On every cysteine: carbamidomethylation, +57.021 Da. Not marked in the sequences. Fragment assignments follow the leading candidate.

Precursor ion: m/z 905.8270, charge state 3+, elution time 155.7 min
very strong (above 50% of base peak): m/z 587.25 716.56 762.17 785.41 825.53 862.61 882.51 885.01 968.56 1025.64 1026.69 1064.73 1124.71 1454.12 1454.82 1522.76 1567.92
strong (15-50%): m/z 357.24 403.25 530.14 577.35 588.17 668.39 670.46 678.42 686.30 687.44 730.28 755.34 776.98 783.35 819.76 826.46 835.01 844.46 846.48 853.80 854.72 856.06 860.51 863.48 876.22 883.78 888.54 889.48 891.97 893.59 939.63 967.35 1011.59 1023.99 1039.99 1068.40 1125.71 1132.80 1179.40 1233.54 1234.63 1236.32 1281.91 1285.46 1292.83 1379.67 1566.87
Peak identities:
ion	m/z
b8	882.51
y6	716.56
b14(2+)	762.17
y9	1064.73
b14	1522.76
b7	783.35
b9	1011.59
b21(2+)	1179.40
y7	844.46
y17(2+)	967.35
y11	1292.83
b6	670.46
y18(2+)	1023.99
b23(2+)	1285.46
Interpretation: [Carbamyl]-GEIVEVLVENGQLVEYGQPLFLVK - 0.40; else something unlisted - 0.60

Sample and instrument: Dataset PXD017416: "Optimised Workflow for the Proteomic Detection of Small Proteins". The sample material stems from Bacillus subtilis subsp. subtilis str. 168. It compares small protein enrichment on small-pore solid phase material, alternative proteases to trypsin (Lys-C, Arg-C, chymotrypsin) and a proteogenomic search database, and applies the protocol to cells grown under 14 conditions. Recorded for this sample: strain: 168 trp+; material: cells; extract: Lys-C digest; method: LTQ Orbitrap Elite, CID. Proteins were digested with trypsin. Fragmentation was done with CID. Expect fragment mass errors of up to 0.5 m/z.